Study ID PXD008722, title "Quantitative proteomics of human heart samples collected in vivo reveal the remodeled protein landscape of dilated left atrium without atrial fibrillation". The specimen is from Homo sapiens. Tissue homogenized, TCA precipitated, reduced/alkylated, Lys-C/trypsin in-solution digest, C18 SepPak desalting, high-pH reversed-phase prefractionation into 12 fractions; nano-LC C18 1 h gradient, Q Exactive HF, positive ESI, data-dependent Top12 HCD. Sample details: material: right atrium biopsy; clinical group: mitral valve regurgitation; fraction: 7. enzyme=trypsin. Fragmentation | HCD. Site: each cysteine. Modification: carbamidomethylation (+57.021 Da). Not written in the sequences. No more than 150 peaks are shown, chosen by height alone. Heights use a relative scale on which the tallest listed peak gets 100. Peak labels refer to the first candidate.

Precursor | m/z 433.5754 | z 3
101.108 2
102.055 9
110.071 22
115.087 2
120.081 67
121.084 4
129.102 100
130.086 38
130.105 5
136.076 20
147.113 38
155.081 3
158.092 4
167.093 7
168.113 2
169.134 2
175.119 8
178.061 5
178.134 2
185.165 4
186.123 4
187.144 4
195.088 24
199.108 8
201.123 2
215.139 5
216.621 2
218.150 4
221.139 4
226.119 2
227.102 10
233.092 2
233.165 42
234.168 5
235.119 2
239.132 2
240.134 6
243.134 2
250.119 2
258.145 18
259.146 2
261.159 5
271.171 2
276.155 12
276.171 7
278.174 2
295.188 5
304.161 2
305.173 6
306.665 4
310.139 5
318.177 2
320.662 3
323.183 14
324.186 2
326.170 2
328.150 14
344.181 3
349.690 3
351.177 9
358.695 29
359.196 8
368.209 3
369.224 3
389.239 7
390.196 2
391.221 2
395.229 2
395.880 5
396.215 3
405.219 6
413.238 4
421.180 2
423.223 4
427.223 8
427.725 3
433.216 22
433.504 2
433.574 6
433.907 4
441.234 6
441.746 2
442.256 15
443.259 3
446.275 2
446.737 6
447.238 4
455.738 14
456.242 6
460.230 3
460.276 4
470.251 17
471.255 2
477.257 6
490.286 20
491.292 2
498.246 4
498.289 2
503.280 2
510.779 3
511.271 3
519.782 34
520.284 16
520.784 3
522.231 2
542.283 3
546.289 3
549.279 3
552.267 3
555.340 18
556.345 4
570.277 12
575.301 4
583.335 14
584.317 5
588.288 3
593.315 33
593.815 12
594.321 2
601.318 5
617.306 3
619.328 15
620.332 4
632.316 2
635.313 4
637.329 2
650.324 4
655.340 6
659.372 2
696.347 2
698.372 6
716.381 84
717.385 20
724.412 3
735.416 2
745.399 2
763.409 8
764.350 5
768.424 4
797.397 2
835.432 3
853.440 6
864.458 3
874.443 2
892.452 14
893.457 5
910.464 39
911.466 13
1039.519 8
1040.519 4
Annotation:
K immonium: 101.108
E immonium: 102.055
H immonium: 110.071
F immonium: 120.081
F immonium M+1: 121.084
y1-H2O: 129.102
y1-NH3: 130.086
y1-H2O M+1: 130.105
y1: 147.113
int. GH-CO: 167.093
b3-H2O²⁺: 186.123
int. TL-CO: 187.144
int. GH: 195.088
int. PE-CO: 199.108
int. TL: 215.139
int. PE: 227.102
a2: 233.165
a2 M+1: 234.168
int. HP: 235.119
int. LE: 243.134
y2-H2O: 258.145
y2-H2O M+1: 259.146
b2: 261.159
y2: 276.155
int. FK: 276.171
y8³⁺: 304.161
int. PET-H2O: 310.139
int. KGH: 323.183
int. KGH M+1: 324.186
int. ETL-H2O: 326.170
int. PET: 328.150
int. ETL: 344.181
y6-H2O²⁺: 349.690
y6²⁺: 358.695
y6²⁺ M+1: 359.196
y3: 389.239
y10³⁺: 395.880
y10³⁺ M+1: 396.215
b7²⁺: 405.219
int. GHPE: 421.180
y7²⁺: 427.223
y7²⁺ M+1: 427.725
precursor³⁺: 433.574
precursor³⁺ M+1: 433.907
int. PETL: 441.234
b4: 446.275
b8-H2O²⁺: 446.737
b8-H2O²⁺ M+1: 447.238
b8²⁺: 455.738
b8²⁺ M+1: 456.242
int. FKGH: 470.251
int. FKGH M+1: 471.255
y4: 490.286
y4 M+1: 491.292
b9-H2O²⁺: 503.280
y9-H2O²⁺: 510.779
y9-NH3²⁺: 511.271
y9²⁺: 519.782
y9²⁺ M+1: 520.284
y9²⁺ M+2: 520.784
a5: 555.340
a5 M+1: 556.345
int. PETLE: 570.277
b5: 583.335
y10²⁺: 593.315
y10²⁺ M+1: 593.815
y10²⁺ M+2: 594.321
y5-H2O: 601.318
y5: 619.328
y5 M+1: 620.332
y6-H2O: 698.372
y6: 716.381
y6 M+1: 717.385
y7-H2O: 835.432
y7: 853.440
Match: LFKGHPETLEK
Confidence in the match: 0.99
Theoretical neutral mass: 1297.7030 Da
Precursor mass error: +1.0 ppm
Bonds covered: 10 of 10
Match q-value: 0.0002
Protein's organism: Homo sapiens
Order not shown by the fragments: none